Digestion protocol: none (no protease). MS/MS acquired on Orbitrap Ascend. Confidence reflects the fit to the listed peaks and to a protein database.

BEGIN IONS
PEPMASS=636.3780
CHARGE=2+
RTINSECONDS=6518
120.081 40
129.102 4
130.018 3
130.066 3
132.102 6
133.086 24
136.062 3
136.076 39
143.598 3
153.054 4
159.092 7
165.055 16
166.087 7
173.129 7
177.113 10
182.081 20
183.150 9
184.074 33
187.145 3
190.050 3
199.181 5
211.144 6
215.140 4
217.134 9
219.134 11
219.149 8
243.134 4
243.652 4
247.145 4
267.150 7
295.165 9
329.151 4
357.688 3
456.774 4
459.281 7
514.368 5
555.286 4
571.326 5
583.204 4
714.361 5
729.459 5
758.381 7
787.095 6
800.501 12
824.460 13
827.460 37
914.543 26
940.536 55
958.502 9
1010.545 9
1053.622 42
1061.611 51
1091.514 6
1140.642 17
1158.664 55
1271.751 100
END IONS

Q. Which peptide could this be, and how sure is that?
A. LPFNAQRIISL
Match probability: 0.99

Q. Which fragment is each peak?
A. 120.081: Imm-F | 132.102: y1 | 183.150: a2 | 211.144: b2 | 219.134: y2 | 571.326: y10-NH3++ | 729.459: y6 | 800.501: y7 | 827.460: b7 | 914.543: y8 | 940.536: b8 | 1053.622: b9 | 1061.611: y9 | 1158.664: y10 | 1271.751: precursor

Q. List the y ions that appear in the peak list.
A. y1, y2, y6, y7, y8, y9 and y10.